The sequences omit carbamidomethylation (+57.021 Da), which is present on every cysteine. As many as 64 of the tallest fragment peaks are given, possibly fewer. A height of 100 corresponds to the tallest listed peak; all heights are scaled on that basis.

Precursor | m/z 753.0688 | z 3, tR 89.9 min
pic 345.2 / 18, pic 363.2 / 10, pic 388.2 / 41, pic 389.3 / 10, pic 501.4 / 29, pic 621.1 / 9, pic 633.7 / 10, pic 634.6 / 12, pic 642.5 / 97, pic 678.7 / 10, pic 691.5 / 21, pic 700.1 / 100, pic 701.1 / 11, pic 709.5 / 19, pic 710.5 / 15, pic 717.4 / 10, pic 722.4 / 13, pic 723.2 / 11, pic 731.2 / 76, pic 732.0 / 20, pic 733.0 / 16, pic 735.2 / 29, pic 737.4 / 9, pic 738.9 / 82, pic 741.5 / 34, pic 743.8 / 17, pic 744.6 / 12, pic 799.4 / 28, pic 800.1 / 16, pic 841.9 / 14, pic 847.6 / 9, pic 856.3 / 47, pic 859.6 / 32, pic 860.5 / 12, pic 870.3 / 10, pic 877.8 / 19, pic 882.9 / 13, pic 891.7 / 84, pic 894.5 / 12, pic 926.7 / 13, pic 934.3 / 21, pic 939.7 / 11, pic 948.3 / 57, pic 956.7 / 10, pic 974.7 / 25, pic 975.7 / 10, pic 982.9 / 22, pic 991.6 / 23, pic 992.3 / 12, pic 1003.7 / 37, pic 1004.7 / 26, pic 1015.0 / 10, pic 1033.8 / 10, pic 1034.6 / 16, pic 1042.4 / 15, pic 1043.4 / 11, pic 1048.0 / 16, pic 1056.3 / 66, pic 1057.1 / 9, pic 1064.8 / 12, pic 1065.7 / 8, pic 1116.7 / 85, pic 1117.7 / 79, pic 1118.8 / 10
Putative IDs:
1. [Carbamyl]-LSSGLRINRAGDDAAGLAISEK - fair
Neutral mass: 2256.185 Da
Fragment annotation:
y3-H2O: 345.2
y3: 363.2
b4: 388.2
b4 iso1: 389.3
b5: 501.4
b12^2: 642.5
b13^2: 700.1
y7: 717.4
b16^2: 799.4
b17^2: 856.3
y9: 859.6
y9 iso1: 860.5
b18^2: 891.7
b19^2: 948.3
y10: 974.7
y10 iso1: 975.7
b20^2: 991.6
b21^2: 1056.3

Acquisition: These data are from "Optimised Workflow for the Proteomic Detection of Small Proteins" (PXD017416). Organism: Bacillus subtilis subsp. subtilis str. 168. Conditions of this sample: strain: 168 trp+; material: cells; extract: Lys-C digest; method: LTQ Orbitrap Elite, CID. The technique used to fragment the peptides was CID. Fragments were measured at unit resolution, so match them within 0.5 m/z.